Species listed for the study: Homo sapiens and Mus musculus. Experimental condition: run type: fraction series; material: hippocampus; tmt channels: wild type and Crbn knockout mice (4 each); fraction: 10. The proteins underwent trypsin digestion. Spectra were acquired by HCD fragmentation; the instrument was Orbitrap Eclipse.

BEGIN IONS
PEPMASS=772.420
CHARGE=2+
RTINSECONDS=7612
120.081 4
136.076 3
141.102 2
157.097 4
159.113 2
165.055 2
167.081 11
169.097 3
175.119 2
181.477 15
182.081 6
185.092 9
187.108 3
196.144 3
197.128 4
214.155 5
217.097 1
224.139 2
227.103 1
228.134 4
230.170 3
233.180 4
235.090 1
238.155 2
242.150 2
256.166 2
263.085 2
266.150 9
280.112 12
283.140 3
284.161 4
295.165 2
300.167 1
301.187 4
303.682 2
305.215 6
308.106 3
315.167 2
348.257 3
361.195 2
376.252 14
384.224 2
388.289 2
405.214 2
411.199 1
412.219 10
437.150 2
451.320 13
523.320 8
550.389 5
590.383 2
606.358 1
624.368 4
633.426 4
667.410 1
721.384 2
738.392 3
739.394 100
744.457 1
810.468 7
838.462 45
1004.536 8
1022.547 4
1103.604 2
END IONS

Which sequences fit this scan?
- [TMTpro]-AFTDVPSVQIY (near certain, 99%)

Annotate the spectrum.
* 182.081 = y1
* 295.165 = y2
* 376.252 = b1
* 523.320 = b2
* 624.368 = b3
* 739.394 = b4
* 838.462 = b5
* 1022.547 = b7
* 405.214 = y3-H2O
* 606.358 = b3-H2O
* 721.384 = b4-H2O
* 1004.536 = b7-H2O
* 1103.604 = b8-H2O
* 348.257 = a1
* 810.468 = a5
* 157.097 = internal PS-CO
* 159.113 = internal SV-CO
* 167.081 = internal PS-H2O
* 169.097 = internal SV-H2O
* 185.092 = internal PS
* 187.108 = internal SV
* 197.128 = internal VP
* 214.155 = internal QI-CO
* 228.134 = internal VQ
* 242.150 = internal QI
* 266.150 = internal VPS-H2O
* 284.161 = internal VPS
* 315.167 = internal SVQ
* 412.219 = internal PSVQ
* 120.081 = F immonium
* 136.076 = Y immonium
* 305.215 = intact tag